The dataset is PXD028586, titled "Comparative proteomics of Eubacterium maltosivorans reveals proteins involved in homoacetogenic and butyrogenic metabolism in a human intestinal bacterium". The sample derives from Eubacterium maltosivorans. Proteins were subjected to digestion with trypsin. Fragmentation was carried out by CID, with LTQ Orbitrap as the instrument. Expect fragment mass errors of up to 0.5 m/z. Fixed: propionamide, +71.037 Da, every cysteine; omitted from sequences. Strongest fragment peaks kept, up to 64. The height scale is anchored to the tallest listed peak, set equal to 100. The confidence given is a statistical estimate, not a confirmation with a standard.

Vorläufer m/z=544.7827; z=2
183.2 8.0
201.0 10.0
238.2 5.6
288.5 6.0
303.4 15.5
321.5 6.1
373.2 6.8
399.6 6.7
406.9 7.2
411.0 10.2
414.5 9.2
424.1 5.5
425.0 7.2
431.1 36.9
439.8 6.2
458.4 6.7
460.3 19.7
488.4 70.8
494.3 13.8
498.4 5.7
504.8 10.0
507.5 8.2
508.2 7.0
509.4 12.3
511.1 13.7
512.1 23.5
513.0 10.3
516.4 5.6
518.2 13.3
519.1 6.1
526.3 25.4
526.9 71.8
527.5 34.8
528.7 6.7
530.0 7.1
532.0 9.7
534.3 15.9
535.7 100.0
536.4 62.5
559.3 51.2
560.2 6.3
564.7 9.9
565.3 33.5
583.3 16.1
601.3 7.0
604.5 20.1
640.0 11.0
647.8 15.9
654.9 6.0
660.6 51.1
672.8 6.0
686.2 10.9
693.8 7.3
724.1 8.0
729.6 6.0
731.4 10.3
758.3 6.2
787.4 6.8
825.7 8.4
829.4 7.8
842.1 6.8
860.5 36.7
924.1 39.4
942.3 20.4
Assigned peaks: 535.7 (p-H2O++); 488.4 (y6+); 559.3 (y7+); 660.6 (y8+); 431.1 (y5+ or y10++); 860.5 (y10+); 512.1 (b5-H2O+); 942.3 (b11+); 583.3 (b6-H2O+); 513.0 (b5-H2O+ isotope); 731.4 (y9+); 201.0 (a2+); 601.3 (b6+); 560.2 (y7+ isotope)
Proposed sequence: EVEATAGGGAVK
Estimated confidence: 99%
Close rivals: n/a
Formula: C45H77N13O18
Calculated mass: 1087.5510 Da
Precursor mass error: -0.1 ppm
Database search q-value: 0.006
Order taken from the database: E1-V2, G7-V11